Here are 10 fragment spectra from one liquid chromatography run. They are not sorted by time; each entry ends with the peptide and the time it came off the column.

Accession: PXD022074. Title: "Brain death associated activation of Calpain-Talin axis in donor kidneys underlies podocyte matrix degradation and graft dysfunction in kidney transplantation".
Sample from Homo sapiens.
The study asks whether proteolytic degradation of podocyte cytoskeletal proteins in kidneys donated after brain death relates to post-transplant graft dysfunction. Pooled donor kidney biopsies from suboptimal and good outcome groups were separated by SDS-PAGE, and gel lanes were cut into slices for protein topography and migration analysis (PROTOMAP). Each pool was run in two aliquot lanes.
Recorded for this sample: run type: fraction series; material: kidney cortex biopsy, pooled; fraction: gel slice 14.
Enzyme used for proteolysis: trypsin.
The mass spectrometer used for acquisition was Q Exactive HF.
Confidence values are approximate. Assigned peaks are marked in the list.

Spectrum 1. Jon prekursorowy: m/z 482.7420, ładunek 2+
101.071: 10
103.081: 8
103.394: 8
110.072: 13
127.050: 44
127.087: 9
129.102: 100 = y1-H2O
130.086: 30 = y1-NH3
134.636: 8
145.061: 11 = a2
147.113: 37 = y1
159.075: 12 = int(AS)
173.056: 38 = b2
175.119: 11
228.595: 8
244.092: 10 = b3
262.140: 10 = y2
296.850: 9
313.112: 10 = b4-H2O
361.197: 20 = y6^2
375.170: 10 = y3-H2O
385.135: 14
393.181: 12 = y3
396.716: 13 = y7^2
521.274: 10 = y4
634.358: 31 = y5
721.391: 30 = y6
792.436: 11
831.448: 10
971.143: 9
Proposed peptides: {"GDASLKMDK": "99%"}
Retention time: 23.3 min

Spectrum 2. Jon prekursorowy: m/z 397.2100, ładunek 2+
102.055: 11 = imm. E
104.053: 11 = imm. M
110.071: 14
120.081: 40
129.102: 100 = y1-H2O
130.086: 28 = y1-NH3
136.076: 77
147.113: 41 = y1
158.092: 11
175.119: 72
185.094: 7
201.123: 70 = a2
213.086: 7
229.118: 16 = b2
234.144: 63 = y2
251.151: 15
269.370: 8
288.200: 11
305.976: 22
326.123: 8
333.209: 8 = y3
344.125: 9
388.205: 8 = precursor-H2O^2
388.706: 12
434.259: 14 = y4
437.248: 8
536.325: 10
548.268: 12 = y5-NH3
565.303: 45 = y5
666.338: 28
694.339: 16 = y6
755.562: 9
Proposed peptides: {"VEMTVSK": "99%"}
Retention time: 26.4 min

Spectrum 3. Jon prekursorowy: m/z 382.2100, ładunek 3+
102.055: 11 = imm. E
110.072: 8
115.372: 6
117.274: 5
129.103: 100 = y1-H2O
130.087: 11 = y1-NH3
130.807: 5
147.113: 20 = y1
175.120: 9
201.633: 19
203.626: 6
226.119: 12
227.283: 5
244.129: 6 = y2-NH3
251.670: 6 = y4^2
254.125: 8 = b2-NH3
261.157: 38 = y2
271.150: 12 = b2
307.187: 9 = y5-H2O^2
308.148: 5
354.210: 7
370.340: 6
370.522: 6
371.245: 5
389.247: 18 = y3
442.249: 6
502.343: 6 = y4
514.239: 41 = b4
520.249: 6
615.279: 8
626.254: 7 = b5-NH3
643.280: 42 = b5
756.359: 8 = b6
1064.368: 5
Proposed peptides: {"NRQDEIKNK": "90%"}
Retention time: 18.0 min

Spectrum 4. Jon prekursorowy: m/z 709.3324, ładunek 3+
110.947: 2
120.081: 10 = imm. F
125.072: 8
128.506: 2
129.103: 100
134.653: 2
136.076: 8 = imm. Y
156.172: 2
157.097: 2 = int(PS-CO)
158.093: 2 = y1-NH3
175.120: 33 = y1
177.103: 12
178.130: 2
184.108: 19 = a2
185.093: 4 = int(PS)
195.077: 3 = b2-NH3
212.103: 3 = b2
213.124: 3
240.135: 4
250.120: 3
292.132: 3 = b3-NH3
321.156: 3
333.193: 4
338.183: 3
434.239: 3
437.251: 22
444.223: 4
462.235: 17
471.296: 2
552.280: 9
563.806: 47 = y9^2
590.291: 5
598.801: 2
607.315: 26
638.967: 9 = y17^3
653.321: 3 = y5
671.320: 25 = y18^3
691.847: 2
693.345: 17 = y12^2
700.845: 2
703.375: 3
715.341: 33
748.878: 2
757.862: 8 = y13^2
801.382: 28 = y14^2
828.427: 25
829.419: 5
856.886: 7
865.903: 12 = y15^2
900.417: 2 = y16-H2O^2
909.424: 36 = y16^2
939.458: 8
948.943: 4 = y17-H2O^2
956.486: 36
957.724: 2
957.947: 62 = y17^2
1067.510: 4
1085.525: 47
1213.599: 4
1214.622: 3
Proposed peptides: {"NPPSESEGSDGRFLISYDR": "98%"}
Retention time: 44.1 min

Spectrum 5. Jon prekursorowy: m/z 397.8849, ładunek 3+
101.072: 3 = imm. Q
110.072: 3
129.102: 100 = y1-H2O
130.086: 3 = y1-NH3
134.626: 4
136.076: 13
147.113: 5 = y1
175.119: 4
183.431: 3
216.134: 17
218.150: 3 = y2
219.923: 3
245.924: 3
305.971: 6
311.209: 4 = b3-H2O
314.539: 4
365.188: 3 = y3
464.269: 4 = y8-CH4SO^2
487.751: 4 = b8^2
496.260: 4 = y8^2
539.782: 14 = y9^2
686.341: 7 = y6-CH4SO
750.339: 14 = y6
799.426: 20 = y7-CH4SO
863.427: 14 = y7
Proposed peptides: {"ISKLEQQM[Oxidation]AK": "99%"}
Retention time: 21.5 min

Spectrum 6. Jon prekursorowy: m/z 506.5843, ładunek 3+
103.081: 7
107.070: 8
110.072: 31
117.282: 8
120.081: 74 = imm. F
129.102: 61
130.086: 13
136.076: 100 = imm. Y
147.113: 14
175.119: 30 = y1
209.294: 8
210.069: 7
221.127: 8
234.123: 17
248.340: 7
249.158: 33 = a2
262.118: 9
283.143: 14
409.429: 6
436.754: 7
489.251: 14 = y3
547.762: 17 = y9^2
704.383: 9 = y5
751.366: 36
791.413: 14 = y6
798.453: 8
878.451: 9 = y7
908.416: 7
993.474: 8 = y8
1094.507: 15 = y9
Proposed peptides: {"IYFTDSSSKWQR": "99%"}
Retention time: 39.5 min

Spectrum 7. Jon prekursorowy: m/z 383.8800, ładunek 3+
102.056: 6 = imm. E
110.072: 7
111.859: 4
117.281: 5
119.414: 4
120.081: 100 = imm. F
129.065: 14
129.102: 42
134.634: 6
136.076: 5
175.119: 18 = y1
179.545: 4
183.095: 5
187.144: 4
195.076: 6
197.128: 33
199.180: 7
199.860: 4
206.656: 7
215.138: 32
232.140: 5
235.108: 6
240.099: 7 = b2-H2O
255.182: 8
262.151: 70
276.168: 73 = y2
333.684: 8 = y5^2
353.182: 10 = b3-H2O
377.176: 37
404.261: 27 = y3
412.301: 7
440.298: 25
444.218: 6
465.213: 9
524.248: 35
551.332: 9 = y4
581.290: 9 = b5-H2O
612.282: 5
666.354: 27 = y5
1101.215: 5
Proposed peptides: {"QELIDFKTR": "99%"}
Retention time: 39.0 min

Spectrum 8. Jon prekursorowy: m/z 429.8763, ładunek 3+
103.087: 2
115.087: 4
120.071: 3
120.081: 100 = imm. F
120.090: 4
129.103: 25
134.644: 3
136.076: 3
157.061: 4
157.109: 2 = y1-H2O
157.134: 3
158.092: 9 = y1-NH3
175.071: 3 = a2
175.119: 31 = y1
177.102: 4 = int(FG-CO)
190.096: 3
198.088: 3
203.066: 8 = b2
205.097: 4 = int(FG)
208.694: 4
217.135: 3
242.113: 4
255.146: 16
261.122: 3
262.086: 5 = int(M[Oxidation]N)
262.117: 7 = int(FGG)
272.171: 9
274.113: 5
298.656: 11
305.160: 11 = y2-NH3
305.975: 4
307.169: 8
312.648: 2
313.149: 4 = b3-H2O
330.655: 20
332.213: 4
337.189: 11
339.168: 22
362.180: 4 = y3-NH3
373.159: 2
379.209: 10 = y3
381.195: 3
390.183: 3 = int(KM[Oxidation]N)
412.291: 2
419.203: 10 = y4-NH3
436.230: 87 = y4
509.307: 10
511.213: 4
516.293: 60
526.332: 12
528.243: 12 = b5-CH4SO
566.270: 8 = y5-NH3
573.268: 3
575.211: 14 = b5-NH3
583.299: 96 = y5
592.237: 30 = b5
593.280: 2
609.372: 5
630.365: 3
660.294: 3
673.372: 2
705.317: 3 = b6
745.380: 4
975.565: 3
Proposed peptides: {"SDKM[Oxidation]NIFGGFR": "99%"}
Retention time: 41.8 min

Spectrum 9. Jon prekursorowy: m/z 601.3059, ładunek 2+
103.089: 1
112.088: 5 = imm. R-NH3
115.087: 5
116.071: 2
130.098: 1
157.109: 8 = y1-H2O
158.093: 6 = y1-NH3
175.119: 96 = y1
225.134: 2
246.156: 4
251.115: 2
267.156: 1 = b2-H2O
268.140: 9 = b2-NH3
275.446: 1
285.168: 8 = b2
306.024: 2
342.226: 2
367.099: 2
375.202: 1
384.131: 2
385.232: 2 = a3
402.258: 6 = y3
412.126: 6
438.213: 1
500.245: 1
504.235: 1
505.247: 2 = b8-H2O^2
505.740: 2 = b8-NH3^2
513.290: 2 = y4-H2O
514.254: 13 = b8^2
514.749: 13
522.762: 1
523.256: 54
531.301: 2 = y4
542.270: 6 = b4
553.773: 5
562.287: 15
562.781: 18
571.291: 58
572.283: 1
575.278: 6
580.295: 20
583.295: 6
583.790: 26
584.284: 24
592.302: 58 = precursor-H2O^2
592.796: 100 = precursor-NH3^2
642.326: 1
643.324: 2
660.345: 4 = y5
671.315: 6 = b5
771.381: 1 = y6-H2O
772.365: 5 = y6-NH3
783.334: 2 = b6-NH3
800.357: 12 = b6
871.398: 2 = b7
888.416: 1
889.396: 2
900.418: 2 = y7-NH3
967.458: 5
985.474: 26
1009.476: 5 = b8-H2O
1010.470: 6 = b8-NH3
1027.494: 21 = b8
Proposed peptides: {"QRQEEEARR": "99%"}
Retention time: 17.5 min

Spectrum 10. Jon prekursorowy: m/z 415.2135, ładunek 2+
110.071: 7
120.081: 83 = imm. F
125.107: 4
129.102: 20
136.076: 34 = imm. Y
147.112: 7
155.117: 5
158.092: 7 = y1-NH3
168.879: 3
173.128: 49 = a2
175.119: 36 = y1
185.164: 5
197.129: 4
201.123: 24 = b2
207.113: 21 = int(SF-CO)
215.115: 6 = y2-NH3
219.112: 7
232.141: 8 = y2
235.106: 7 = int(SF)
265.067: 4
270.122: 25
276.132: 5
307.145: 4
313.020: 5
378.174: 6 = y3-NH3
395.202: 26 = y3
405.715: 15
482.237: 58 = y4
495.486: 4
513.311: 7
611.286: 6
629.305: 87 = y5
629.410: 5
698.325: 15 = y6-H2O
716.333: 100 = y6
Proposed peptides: {"LSFSYGR": "99%"}
Retention time: 40.0 min